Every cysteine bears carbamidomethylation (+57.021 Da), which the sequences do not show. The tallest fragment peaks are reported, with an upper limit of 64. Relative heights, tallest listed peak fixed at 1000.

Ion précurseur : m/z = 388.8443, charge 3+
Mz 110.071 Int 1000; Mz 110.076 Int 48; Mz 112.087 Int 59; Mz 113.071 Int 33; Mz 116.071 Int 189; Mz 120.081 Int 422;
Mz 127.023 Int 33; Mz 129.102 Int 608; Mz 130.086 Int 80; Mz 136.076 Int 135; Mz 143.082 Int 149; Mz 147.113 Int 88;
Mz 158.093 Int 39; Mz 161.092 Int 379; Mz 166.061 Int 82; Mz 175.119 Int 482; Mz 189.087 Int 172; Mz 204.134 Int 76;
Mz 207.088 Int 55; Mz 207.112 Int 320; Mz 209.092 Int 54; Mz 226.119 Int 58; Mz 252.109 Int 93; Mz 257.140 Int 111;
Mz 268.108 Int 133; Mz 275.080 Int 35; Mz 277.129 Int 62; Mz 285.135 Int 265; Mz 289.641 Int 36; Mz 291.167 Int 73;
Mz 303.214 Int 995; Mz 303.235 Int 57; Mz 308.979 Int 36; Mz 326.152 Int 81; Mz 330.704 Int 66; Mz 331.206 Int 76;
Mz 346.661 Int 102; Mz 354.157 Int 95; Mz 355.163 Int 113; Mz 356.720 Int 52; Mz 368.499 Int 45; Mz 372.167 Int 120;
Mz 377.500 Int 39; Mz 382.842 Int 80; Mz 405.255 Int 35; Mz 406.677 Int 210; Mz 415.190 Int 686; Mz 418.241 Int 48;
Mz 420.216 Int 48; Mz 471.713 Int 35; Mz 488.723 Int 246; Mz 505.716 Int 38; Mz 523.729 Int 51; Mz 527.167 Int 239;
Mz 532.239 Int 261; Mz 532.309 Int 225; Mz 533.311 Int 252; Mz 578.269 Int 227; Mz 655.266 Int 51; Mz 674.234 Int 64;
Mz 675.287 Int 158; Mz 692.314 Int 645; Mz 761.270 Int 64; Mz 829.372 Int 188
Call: TSFHNCDKR (0.99)
Modified residues: only the fixed ones
Formula: C47H73N17O16S
Monoisotopic mass: 1163.5142 Da
Share of listed intensity explained: 69%
Cleavages seen: 8 of 8
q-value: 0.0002
Peptide ends: one end was not made by the enzyme
Fragment annotation: {"imm(H)": 110.071, "imm(R-NH3)": 112.087, "imm(F)": 120.081, "y1-NH3": 158.093, "a2": 161.092, "y1": 175.119, "b2": 189.087, "int(HN)": 252.109, "int(FH-CO)": 257.140, "int(NC)": 275.080, "y6³⁺": 277.129, "int(FH)": 285.135, "y4²⁺": 289.641, "y2": 303.214, "y7³⁺": 326.152, "y5²⁺": 346.661, "int(SFH-H2O)": 354.157, "y8³⁺": 355.163, "int(SFH)": 372.167, "prec-H2O³⁺": 382.842, "y6-NH3²⁺": 406.677, "y6²⁺": 415.190, "y3": 418.241, "y7²⁺": 488.723, "y8-NH3²⁺": 523.729, "int(HNCD)": 527.167, "y8²⁺": 532.239, "y4": 578.269, "y5-NH3": 675.287, "y5": 692.314, "y6": 829.372}

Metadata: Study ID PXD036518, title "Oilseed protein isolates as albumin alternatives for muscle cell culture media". Conditions of this sample: organism: Brassica napus; material: rapeseed protein isolate; extract: alkaline extraction, acid precipitation, soluble at pH 7.2, ultrafiltration 3 kDa. The protein sample was treated with trypsin for digestion. Mass spectrometer: Orbitrap Exploris 480. Fragmentation method: HCD.